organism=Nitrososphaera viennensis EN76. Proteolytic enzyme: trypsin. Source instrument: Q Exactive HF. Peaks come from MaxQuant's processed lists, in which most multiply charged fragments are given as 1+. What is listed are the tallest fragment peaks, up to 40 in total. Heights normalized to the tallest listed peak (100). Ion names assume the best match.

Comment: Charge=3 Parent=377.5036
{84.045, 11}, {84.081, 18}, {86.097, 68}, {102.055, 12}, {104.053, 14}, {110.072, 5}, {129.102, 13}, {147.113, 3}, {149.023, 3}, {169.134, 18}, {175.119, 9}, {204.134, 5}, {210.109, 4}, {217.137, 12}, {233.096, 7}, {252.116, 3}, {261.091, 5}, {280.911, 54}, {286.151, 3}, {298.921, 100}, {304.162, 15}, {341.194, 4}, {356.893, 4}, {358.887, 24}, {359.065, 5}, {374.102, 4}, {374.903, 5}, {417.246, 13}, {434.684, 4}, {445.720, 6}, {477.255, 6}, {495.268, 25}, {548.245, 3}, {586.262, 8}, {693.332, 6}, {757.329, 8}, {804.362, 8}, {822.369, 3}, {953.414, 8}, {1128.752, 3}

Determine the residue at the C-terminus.
Lysine (K).

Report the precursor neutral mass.
The expression (m/z − 1.00728) × 3 evaluates to 1129.489 Da.

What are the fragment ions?
y1 +K 147.11
y2 +G 204.13
y3 +H 341.19
y5 +PG 495.27
y7 +DM(+15.99) 757.33
y1-H2O 129.10
y7-CH4SO 693.33
y8-CH4SO 822.37
y8-H2O^2 434.68
y9-CH4SO 953.41
a2 217.14
immonium E-H2O 84.05
immonium K-NH3 84.08
immonium L/I 86.10
immonium E 102.06
immonium M 104.05
immonium H 110.07

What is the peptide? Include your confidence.
IMEDM(+15.99)PGHGK
Conf.: 0.98
Other possibilities: none close

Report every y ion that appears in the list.
y1, y2, y3, y5 and y7.

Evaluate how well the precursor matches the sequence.
The deviation from the calculated m/z of 377.5038 is -0.6 ppm.

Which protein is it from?
NADH-quinone oxidoreductase subunit M (nuoM, A0A060HPA2), residues 108 to 117.

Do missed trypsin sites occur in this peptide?
Missed sites: 0.